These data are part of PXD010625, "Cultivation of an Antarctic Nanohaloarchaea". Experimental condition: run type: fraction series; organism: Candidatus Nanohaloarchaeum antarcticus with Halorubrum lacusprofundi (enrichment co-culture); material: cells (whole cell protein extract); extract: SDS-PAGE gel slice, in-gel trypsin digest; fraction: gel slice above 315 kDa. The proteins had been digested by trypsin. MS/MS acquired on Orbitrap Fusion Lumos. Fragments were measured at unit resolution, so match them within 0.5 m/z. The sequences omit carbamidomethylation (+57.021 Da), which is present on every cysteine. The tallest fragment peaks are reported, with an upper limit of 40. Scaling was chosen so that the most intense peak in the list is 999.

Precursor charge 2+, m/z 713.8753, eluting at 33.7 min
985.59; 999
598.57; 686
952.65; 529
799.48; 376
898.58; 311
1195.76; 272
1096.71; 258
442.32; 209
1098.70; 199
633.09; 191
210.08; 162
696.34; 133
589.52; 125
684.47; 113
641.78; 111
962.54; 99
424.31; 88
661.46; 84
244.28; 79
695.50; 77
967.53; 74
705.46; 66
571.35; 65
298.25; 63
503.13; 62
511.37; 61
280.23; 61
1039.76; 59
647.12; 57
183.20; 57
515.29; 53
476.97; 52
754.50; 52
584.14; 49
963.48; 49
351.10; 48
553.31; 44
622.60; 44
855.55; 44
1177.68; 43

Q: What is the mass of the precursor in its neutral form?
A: 1425.736 Da, obtained as 2 × (m/z − 1.00728).

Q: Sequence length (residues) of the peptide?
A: 14 amino acid residues.

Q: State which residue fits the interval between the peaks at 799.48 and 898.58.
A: It works out to 99.10, which fits valine (V) (residue mass 99.07).

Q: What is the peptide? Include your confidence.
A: SGSPLSVDLEPTPK, very high, 99%

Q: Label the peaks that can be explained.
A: 244.28: y2 | 571.35: y5 | 684.47: y6 | 799.48: y7 | 898.58: y8 | 985.59: y9 | 1098.70: y10 | 1195.76: y11 | 598.57: y11(2+) | 641.78: y12(2+) | 553.31: y5-18 | 1177.68: y11-18 | 589.52: y11-18(2+) | 633.09: y12-18(2+) | 661.46: y13-18(2+) | 511.37: b6-18 | 424.31: b5-18 or y4-18 | 442.32: b5 or y4

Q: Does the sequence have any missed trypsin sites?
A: Count: 0.

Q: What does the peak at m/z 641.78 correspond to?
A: Identity of m/z 641.78: y12(2+) - the last 12 residues (SPLSVDLEPTPK), charge 2+.